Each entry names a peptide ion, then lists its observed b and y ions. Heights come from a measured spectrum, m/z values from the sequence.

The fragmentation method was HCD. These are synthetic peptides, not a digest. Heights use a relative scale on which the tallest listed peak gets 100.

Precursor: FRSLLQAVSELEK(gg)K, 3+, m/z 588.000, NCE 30
147.113: 4 "y(1)+"
309.192: 4 "b(5)++"
316.192: 2 "y(4)++"
373.221: 19 "b(6)++"
389.251: 18 "y(2)+"
391.209: 1 "b(3)+"
408.740: 33 "b(7)++"
424.230: 8 "y(6)++"
458.274: 6 "b(8)++"
473.764: 5 "y(7)++"
501.790: 6 "b(9)++"
504.293: 9 "b(4)+"
509.282: 2 "y(8)++"
518.293: 18 "y(3)+"
566.311: 1 "b(10)++"
617.377: 22 "b(5)+"
631.377: 32 "y(4)+"
687.375: 1 "b(12)++"
745.436: 26 "b(6)+"
760.420: 19 "y(5)+"
816.473: 76 "b(7)+"
847.452: 100 "y(6)+"
915.541: 16 "b(8)+"
946.520: 15 "y(7)+"
1002.573: 3 "b(9)+"
1017.557: 11 "y(8)+"
1131.616: 5 "b(10)+"

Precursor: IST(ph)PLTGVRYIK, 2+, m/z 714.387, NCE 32
147.113: 16 "y(1)+"
201.123: 10 "b(2)+"
260.197: 4 "y(2)+"
382.137: 16 "b(3)+"
418.753: 2 "y(7)++"
423.260: 3 "y(3)+"
475.295: 4 "y(8)++"
503.260: 2 "b(9)++"
523.821: 68 "y(9)++"
579.361: 10 "y(4)+"
584.792: 2 "b(10)++"
657.844: 6 "y(11)++"
678.430: 5 "y(5)+"
735.451: 31 "y(6)+"
836.499: 72 "y(7)+"
949.583: 19 "y(8)+"
1005.513: 2 "b(9)+"
1046.636: 100 "y(9)+"
1168.576: 2 "b(10)+"
1281.660: 3 "b(11)+"

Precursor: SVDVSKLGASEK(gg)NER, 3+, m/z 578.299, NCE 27
175.119: 1 "y(1)+"
187.108: 15 "b(2)+"
302.135: 8 "b(3)+"
418.204: 2 "y(3)+"
438.712: 1 "y(6)++"
559.283: 3 "y(9)++"
623.331: 4 "y(10)++"
658.346: 2 "b(12)++"
660.342: 3 "y(4)+"
666.847: 20 "y(11)++"
716.381: 13 "y(12)++"
773.895: 100 "y(13)++"
789.385: 2 "y(5)+"
876.417: 4 "y(6)+"
947.454: 2 "y(7)+"
1004.476: 11 "y(8)+"
1117.560: 6 "y(9)+"

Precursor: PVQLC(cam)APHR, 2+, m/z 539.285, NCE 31
175.119: 16 "y(1)+"
197.128: 32 "b(2)+"
325.187: 35 "b(3)+"
409.231: 20 "y(3)+"
438.271: 8 "b(4)+"
441.224: 8 "y(7)++"
480.268: 15 "y(4)+"
490.758: 7 "y(8)++"
640.298: 50 "y(5)+"
669.339: 3 "b(6)+"
753.382: 57 "y(6)+"
881.441: 100 "y(7)+"
980.509: 19 "y(8)+"

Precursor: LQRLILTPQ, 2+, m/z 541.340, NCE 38
147.076: 36 "y(1)+"
242.150: 6 "b(2)+"
244.129: 100 "y(2)+"
345.177: 6 "y(3)+"
398.251: 14 "b(3)+"
511.335: 9 "b(4)+"
624.419: 17 "b(5)+"
737.503: 14 "b(6)+"
838.551: 13 "b(7)+"
840.530: 3 "y(7)+"
968.589: 2 "y(8)+"

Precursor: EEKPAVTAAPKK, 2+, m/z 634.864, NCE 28
147.113: 6 "y(1)+"
259.092: 4 "b(2)+"
372.261: 20 "y(3)+"
387.187: 5 "b(3)+"
441.774: 7 "y(9)++"
443.298: 5 "y(4)+"
505.821: 28 "y(10)++"
514.335: 5 "y(5)+"
561.811: 5 "b(11)++"
570.343: 6 "y(11)++"
615.382: 15 "y(6)+"
654.346: 1 "b(6)+"
714.451: 5 "y(7)+"
785.488: 6 "y(8)+"
882.541: 100 "y(9)+"
897.468: 7 "b(9)+"
1010.636: 4 "y(10)+"
1122.615: 3 "b(11)+"

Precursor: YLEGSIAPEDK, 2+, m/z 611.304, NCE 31
147.113: 2 "y(1)+"
262.140: 15 "y(2)+"
277.155: 46 "b(2)+"
391.182: 3 "y(3)+"
406.197: 6 "b(3)+"
463.219: 1 "b(4)+"
488.235: 100 "y(4)+"
550.251: 2 "b(5)+"
559.272: 37 "y(5)+"
672.356: 11 "y(6)+"
759.388: 11 "y(7)+"
816.410: 49 "y(8)+"
945.452: 85 "y(9)+"
1058.536: 11 "y(10)+"

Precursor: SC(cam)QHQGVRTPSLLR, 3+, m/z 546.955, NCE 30
175.119: 20 "y(1)+"
248.070: 25 "b(2)+"
376.129: 2 "b(3)+"
421.764: 5 "y(7)++"
477.222: 5 "b(8)++"
499.809: 31 "y(9)++"
513.187: 7 "b(4)+"
527.746: 4 "b(9)++"
563.838: 50 "y(10)++"
585.372: 11 "y(5)+"
619.788: 4 "b(11)++"
632.368: 96 "y(11)++"
641.246: 6 "b(5)+"
676.330: 6 "b(12)++"
686.420: 5 "y(6)+"
696.397: 100 "y(12)++"
732.872: 4 "b(13)++"
776.412: 6 "y(13)++"

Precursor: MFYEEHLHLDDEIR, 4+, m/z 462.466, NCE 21
279.116: 4 "b(2)+"
288.203: 5 "y(2)+"
380.695: 3 "y(6)++"
426.214: 2 "y(10)+++"
439.197: 3 "b(10)+++"
505.767: 4 "y(8)++"
523.583: 52 "y(12)+++"
532.273: 4 "y(4)+"
544.237: 3 "b(8)++"
572.606: 100 "y(13)+++"
574.296: 3 "y(9)++"
638.818: 7 "y(10)++"
647.299: 5 "y(5)+"
703.339: 27 "y(11)++"
760.384: 3 "y(6)+"
784.871: 9 "y(12)++"

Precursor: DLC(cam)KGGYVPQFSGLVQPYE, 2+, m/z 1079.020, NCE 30
148.060: 2 "y(1)+"
229.118: 1 "b(2)+"
311.124: 37 "y(2)+"
389.149: 5 "b(3)+"
408.177: 100 "y(3)+"
517.244: 4 "b(4)+"
536.235: 15 "y(4)+"
574.265: 3 "b(5)+"
633.303: 2 "b(11)++"
705.330: 2 "b(13)++"
761.872: 2 "b(14)++"
794.350: 7 "b(7)+"
805.409: 1 "y(7)+"
892.441: 2 "y(8)+"
893.419: 35 "b(8)+"
990.471: 1 "b(9)+"
1118.530: 4 "b(10)+"
1264.621: 10 "y(11)+"
1265.598: 8 "b(11)+"
1352.630: 1 "b(12)+"
1522.736: 1 "b(14)+"

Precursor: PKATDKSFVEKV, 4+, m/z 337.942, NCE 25
118.086: 13 "y(1)+"
199.624: 1 "b(4)++"
226.155: 27 "b(2)+"
237.650: 8 "y(4)++"
243.469: 2 "b(7)+++"
246.181: 49 "y(2)+"
257.137: 4 "b(5)++"
292.492: 3 "b(8)+++"
297.192: 10 "b(3)+"
321.184: 21 "b(6)++"
325.515: 3 "b(9)+++"
364.701: 20 "b(7)++"
375.224: 100 "y(3)+"
398.240: 4 "b(4)+"
411.228: 19 "b(11)+++"
417.903: 19 "y(11)+++"
418.747: 2 "y(7)++"
438.235: 83 "b(8)++"
474.292: 36 "y(4)+"
476.261: 8 "y(8)++"
487.769: 14 "b(9)++"
513.267: 22 "b(5)+"
526.785: 2 "y(9)++"
552.290: 9 "b(10)++"
562.303: 2 "y(10)++"
621.361: 4 "y(5)+"
641.362: 13 "b(6)+"
708.393: 6 "y(6)+"
728.394: 6 "b(7)+"